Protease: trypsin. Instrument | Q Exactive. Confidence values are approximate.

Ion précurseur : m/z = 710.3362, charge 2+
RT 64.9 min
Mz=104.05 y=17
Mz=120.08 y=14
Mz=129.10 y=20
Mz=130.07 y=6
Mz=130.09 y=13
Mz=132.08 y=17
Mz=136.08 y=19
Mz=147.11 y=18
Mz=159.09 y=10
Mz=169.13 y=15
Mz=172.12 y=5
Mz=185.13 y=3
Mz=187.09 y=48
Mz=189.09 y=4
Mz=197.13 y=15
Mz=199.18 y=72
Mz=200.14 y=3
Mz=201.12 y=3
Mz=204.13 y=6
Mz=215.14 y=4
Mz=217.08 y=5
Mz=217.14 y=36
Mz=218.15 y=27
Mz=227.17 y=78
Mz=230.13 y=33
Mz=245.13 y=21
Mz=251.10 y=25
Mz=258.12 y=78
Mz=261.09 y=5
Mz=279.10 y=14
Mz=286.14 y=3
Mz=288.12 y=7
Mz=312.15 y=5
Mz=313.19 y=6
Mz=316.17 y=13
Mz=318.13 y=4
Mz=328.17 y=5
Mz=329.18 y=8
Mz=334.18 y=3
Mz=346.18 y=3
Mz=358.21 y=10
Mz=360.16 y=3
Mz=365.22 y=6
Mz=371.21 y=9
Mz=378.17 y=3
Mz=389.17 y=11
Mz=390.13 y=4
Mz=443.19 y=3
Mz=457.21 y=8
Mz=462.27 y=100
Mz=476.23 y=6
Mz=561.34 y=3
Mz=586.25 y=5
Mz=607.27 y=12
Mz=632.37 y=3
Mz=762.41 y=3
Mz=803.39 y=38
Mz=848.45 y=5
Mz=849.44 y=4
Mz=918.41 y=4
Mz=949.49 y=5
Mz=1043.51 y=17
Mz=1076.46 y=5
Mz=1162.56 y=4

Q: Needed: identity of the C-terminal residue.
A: Lysine, K.

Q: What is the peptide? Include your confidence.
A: AWLMDPVMEEAK (99%)

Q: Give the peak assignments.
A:
mz,ion
258.12,b2
803.39,y7
230.13,a2
218.15,y2
129.10,y1-H2O
147.11,y1
104.05,immonium M
130.09,y1-NH3
607.27,y5
159.09,immonium W
371.21,b3
329.18,y3-H2O
457.21,internal-LMDP
476.23,y4
586.25,internal-PVMEE
328.17,internal-PVM
312.15,internal-DPV
918.41,y8
390.13,internal-MEE
201.12,y2-NH3
200.14,y2-H2O
360.16,internal-LMD
Further peaks fit a co-eluting peptide: ILMITSEAVPFAK/2 at m/z 710.40, with b2 227.17, b3 358.21, y3 365.22, y4 462.27, y5 561.34, y8 848.45, y9 949.49